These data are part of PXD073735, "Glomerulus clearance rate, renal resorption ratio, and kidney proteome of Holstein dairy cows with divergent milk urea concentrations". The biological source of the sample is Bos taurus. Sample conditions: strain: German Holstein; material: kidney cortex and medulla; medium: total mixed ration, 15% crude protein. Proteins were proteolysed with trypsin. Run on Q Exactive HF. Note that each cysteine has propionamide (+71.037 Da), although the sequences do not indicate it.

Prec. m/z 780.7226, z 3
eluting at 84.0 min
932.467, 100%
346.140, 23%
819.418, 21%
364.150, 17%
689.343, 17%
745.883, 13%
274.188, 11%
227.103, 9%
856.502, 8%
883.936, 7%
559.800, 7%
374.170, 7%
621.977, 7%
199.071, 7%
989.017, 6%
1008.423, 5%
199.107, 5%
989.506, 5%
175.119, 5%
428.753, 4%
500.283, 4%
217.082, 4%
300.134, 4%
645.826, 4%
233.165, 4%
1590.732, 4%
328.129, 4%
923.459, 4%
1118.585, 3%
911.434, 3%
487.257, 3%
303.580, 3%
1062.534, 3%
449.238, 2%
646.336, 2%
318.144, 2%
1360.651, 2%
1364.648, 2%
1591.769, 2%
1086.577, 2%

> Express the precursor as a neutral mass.
A neutral mass of 2339.146 Da follows from (m/z − 1.00728) × 3.

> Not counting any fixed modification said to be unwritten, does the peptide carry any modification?
No, none.

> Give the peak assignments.
175.119 [y1 +R], 274.188 [y2 +V], 500.283 [y4 +PE], 856.502 [y7 +SIR], 428.753 [y7(2+)], 1118.585 [y9 +FD], 559.800 [y9(2+)], 645.826 [y11(2+) +GD], 689.343 [y12(2+) +S], 745.883 [y13(2+) +I], 819.418 [y14(2+) +F], 883.936 [y15(2+) +E], 932.467 [y16(2+) +P], 989.017 [y17(2+) +L], 1062.534 [y18(2+) +F], 217.082 [b2 +ES], 364.150 [b3 +F], 1360.651 [y12-NH3], 923.459 [y16-H2O(2+)], 199.071 [b2-H2O], 346.140 [b3-H2O], 199.107 [int(PE-CO)], 227.103 [int(PE)], 374.170 [int(PEF)], 487.257 [int(FLPE)]

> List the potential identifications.
ESFLPEFISGDFDSIRPEVR (confident, 99%)

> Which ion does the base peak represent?
m/z 932.467: y16(2+), the last 16 residues (PEFISGDFDSIRPEVR), charge 2+.

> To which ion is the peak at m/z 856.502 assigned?
The ion at m/z 856.502 is y7, corresponding to the last 7 residues (SIRPEVR), charge 1+.

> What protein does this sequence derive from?
Thiamine pyrophosphokinase 1 (TPK1, Q5E9T4), residues 61 to 80.

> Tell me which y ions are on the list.
y1, y2, y4, y7, y9, y11, y12, y13, y14, y15, y16, y17 and y18.